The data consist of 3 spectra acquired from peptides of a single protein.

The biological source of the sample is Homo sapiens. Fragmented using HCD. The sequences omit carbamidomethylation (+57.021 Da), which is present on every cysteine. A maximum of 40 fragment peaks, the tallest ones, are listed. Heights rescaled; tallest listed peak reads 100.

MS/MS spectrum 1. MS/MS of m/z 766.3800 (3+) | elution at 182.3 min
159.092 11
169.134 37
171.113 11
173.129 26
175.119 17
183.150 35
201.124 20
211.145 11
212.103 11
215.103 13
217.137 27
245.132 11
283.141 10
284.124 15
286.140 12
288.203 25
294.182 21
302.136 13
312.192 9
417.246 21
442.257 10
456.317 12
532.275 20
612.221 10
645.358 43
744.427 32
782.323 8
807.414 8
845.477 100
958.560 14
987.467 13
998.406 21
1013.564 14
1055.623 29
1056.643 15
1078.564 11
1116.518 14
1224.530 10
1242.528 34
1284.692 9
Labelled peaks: [(175.119, "y1 +R"), (288.203, "y2 +I"), (417.246, "y3 +E"), (532.275, "y4 +D"), (645.358, "y5 +I"), (744.427, "y6 +V"), (845.477, "y7 +T"), (958.560, "y8 +I"), (1055.623, "y9 +P"), (1284.692, "y12 +GGD"), (245.132, "b2 +LM"), (1242.528, "b12"), (1224.530, "b12-H2O"), (217.137, "a2"), (171.113, "internal GL"), (173.129, "internal TV-CO"), (183.150, "internal PI-CO"), (201.124, "internal TV"), (211.145, "internal PI"), (286.140, "internal DGL"), (294.182, "internal PIT-H2O"), (312.192, "internal PIT")]
Top hit: LMTDGLHNMGGDPITVIDEIR (very strong, 99%)

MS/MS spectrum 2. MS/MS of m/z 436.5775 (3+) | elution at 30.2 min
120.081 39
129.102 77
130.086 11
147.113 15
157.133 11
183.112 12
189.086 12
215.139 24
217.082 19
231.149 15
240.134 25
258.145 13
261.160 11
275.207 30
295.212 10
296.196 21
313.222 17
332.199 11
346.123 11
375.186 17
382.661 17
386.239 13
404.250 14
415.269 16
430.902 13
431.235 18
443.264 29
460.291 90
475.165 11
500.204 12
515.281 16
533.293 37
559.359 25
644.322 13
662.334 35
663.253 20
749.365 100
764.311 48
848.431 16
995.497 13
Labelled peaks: [(147.113, "y1 +K"), (275.207, "y2 +K"), (404.250, "y3 +E"), (533.293, "y4 +E"), (662.334, "y5 +E"), (749.365, "y6 +S"), (375.186, "y6++"), (848.431, "y7 +V"), (995.497, "y8 +F"), (313.222, "b3 +KAL"), (460.291, "b4 +F"), (559.359, "b5 +V"), (129.102, "y1-H2O"), (130.086, "y1-NH3"), (386.239, "y3-H2O"), (515.281, "y4-H2O"), (258.145, "y4-H2O++"), (644.322, "y5-H2O"), (183.112, "b2-NH3"), (295.212, "b3-H2O"), (296.196, "b3-NH3"), (443.264, "b4-NH3"), (430.902, "precursor-NH3+++"), (189.086, "internal SE-CO"), (217.082, "internal SE"), (261.160, "internal LF"), (332.199, "internal ALF"), (346.123, "internal SEE"), (475.165, "internal SEEE"), (120.081, "F immonium"), (431.235, "precursor-NH3+++ M+1")]
Top hit: KALFVSEEEKK (very strong, 99%)

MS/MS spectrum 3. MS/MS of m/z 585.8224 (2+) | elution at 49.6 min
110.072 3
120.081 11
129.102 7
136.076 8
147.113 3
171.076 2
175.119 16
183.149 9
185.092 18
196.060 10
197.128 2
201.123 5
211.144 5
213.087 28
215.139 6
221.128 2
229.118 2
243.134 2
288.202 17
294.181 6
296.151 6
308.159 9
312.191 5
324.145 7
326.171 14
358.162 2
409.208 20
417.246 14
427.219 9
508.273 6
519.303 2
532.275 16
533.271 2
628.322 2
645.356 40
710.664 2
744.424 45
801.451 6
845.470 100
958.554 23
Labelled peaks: [(175.119, "y1 +R"), (288.202, "y2 +I"), (417.246, "y3 +E"), (532.275, "y4 +D"), (645.356, "y5 +I"), (744.424, "y6 +V"), (845.470, "y7 +T"), (958.554, "y8 +I"), (213.087, "b2 +DP"), (326.171, "b3 +I"), (427.219, "b4 +T"), (628.322, "y5-NH3"), (519.303, "y9-H2O++"), (308.159, "b3-H2O"), (409.208, "b4-H2O"), (508.273, "b5-H2O"), (185.092, "a2"), (183.149, "internal PI-CO"), (197.128, "internal IT-H2O"), (201.123, "internal TV"), (211.144, "internal PI"), (215.139, "internal IT"), (229.118, "internal ID"), (243.134, "internal EI"), (294.181, "internal PIT-H2O"), (312.191, "internal PIT"), (358.162, "internal IDE")]
Top hit: DPITVIDEIR (very strong, 99%)

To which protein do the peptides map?
Complement factor B (CFB, P00751).

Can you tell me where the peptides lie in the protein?
LMTDGLHNMGGDPITVIDEIR (386-406), DPITVIDEIR (397-406), KALFVSEEEKK (629-639).

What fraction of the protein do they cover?
The covered part amounts to 32 of 764 residues (4%).